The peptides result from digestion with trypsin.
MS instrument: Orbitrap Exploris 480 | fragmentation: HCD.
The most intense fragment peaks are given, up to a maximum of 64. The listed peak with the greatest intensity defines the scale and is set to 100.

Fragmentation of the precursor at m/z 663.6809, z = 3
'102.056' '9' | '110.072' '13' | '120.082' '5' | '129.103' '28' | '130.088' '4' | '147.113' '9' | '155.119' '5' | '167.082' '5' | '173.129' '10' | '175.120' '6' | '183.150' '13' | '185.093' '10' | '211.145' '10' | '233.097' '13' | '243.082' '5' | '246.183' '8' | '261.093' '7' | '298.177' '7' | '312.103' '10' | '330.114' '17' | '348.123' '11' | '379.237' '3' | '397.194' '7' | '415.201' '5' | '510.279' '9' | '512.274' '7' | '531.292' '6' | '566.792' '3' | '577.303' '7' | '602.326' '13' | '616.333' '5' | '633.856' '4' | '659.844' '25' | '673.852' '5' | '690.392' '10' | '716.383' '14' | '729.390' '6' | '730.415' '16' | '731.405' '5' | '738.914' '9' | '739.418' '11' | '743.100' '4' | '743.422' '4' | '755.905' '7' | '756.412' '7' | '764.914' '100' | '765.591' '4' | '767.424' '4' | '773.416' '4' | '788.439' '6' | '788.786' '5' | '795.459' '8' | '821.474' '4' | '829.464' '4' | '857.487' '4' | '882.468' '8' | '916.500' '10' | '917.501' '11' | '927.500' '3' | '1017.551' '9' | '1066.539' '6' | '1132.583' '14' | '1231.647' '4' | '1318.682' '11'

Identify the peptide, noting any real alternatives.
EMSIPLSVDTWKAEVAGR (confidence 0.99)

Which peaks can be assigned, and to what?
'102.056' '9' a1 | '110.072' '13' n/a | '120.082' '5' n/a | '129.103' '28' n/a | '130.088' '4' n/a | '147.113' '9' n/a | '155.119' '5' n/a | '167.082' '5' n/a | '173.129' '10' n/a | '175.120' '6' y1 | '183.150' '13' internal-IP-CO | '185.093' '10' n/a | '211.145' '10' internal-IP | '233.097' '13' a2 | '243.082' '5' b2-H2O | '246.183' '8' n/a | '261.093' '7' b2 | '298.177' '7' internal-SIP | '312.103' '10' n/a | '330.114' '17' b3-H2O | '348.123' '11' b3 | '379.237' '3' n/a | '397.194' '7' n/a | '415.201' '5' n/a | '510.279' '9' n/a | '512.274' '7' internal-PLSVD | '531.292' '6' y5 | '566.792' '3' y10 2+ | '577.303' '7' n/a | '602.326' '13' y6 | '616.333' '5' y11 2+ | '633.856' '4' n/a | '659.844' '25' y12 2+ | '673.852' '5' n/a | '690.392' '10' n/a | '716.383' '14' y13 2+ | '729.390' '6' n/a | '730.415' '16' y7 | '731.405' '5' n/a | '738.914' '9' n/a | '739.418' '11' n/a | '743.100' '4' n/a | '743.422' '4' n/a | '755.905' '7' y14-H2O 2+ | '756.412' '7' y14-H2O 2+ 13C | '764.914' '100' y14 2+ | '765.591' '4' n/a | '767.424' '4' n/a | '773.416' '4' n/a | '788.439' '6' n/a | '788.786' '5' n/a | '795.459' '8' n/a | '821.474' '4' n/a | '829.464' '4' n/a | '857.487' '4' n/a | '882.468' '8' n/a | '916.500' '10' y8 | '917.501' '11' y8 13C | '927.500' '3' n/a | '1017.551' '9' y9 | '1066.539' '6' n/a | '1132.583' '14' y10 | '1231.647' '4' y11 | '1318.682' '11' y12

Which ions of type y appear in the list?
y1, y5, y6, y7, y8, y9, y10, y11, y12, y13 and y14.

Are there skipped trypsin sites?
1 (after K12).

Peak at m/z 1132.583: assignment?
The peak at m/z 1132.583 belongs to y10, i.e. the last 10 residues (DTWKAEVAGR), charge 1+.

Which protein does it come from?
Dihydropteroate synthase (DEACI_0549, A0A8S0Y1S9), residues 214 to 231.